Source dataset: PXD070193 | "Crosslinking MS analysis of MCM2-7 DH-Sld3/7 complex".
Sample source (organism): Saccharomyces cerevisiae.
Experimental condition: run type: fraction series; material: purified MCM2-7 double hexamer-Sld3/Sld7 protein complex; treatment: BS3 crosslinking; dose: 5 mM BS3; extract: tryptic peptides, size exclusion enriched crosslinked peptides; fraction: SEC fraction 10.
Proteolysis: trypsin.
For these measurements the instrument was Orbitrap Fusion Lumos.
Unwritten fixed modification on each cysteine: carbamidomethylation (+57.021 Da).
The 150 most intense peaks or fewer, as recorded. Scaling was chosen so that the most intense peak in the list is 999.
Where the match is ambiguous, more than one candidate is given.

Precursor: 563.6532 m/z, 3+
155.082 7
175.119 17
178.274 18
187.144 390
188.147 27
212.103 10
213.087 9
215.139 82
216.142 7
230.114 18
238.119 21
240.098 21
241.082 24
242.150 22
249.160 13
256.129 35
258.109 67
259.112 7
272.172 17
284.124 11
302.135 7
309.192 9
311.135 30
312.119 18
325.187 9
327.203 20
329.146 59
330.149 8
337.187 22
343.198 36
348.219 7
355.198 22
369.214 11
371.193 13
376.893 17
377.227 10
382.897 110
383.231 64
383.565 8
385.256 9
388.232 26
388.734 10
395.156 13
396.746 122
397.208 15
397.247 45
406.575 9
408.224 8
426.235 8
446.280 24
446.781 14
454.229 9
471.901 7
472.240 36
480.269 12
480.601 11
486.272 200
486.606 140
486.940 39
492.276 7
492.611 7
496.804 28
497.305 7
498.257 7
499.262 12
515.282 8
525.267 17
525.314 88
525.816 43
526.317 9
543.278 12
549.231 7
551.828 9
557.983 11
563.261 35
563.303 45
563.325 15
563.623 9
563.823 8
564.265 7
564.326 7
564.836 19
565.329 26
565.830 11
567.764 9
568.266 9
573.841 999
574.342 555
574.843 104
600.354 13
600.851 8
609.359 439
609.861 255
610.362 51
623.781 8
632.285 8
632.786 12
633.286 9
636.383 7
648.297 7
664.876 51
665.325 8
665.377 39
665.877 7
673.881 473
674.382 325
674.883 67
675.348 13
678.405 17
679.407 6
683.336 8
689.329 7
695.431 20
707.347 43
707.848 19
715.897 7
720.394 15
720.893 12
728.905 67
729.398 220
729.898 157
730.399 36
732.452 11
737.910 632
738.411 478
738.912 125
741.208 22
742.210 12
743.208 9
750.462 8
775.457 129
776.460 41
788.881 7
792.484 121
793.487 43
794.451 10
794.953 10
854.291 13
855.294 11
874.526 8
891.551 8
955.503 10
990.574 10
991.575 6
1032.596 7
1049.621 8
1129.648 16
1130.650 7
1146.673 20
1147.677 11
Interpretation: TLQEAPGTVPPGRLPR
Match probability: 99%
Modified residues: none | Monoisotopic mass: 1687.9370 Da | Mass error: +0.5 ppm | Explained intensity: 84% | Bonds covered: 13 of 15 | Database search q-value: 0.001 | Termini: one end was not made by the enzyme | Order not fixed by the main ion series: P11-R13
Fragment matches: {"155.082": "internal-PG", "175.119": "y1+", "187.144": "a2+", "188.147": "a2+ isotope", "215.139": "b2+", "216.142": "b2+ isotope", "230.114": "internal-QE-CO", "238.119": "internal-PGT-H2O", "240.098": "internal-QE-H2O", "242.150": "internal-LQ", "256.129": "internal-PGT", "258.109": "internal-QE", "259.112": "internal-QE isotope", "272.172": "y2+", "311.135": "internal-QEA-H2O", "325.187": "b3-H2O+", "329.146": "internal-QEA", "330.149": "internal-QEA isotope", "343.198": "b3+", "348.219": "y6++", "355.198": "internal-PGTV", "371.193": "internal-LQE", "385.256": "y3+", "388.232": "y7-NH3++", "388.734": "y7-NH3++ isotope", "396.746": "y7++", "397.247": "y7++ isotope", "446.280": "y8++", "446.781": "y8++ isotope", "454.229": "b4-H2O+", "472.240": "b4+", "492.276": "y14+++", "492.611": "y14+++ isotope", "496.804": "y9++", "497.305": "y9++ isotope", "515.282": "a5+", "525.267": "b5-H2O+", "525.314": "y10++", "525.816": "y10++ isotope", "526.317": "y10++ 2nd isotope", "543.278": "b5+", "557.983": "precursor-NH3+++", "565.329": "y11-NH3++", "565.830": "y11-NH3++ isotope", "573.841": "y11++", "574.342": "y11++ isotope", "574.843": "y11++ 2nd isotope", "600.354": "y12-H2O++", "600.851": "y12-H2O++ isotope", "609.359": "y12++", "609.861": "y12++ isotope", "610.362": "y12++ 2nd isotope", "664.876": "y13-H2O++", "665.377": "y13-H2O++ isotope", "665.877": "y13-H2O++ 2nd isotope", "673.881": "y13++", "674.382": "y13++ isotope", "674.883": "y13++ 2nd isotope", "678.405": "y6-NH3+", "679.407": "y6-NH3+ isotope", "695.431": "y6+", "728.905": "y14-H2O++", "729.398": "y14-NH3++", "729.898": "y14-NH3++ isotope", "730.399": "y14-NH3++ 2nd isotope", "737.910": "y14++", "738.411": "y14++ isotope", "738.912": "y14++ 2nd isotope", "775.457": "y7-NH3+", "776.460": "y7-NH3+ isotope", "792.484": "y7+", "793.487": "y7+ isotope", "794.451": "y15++", "794.953": "y15++ isotope", "874.526": "y8-NH3+", "891.551": "y8+", "1032.596": "y10-NH3+", "1049.621": "y10+", "1129.648": "y11-NH3+", "1130.650": "y11-NH3+ isotope", "1146.673": "y11+", "1147.677": "y11+ isotope"}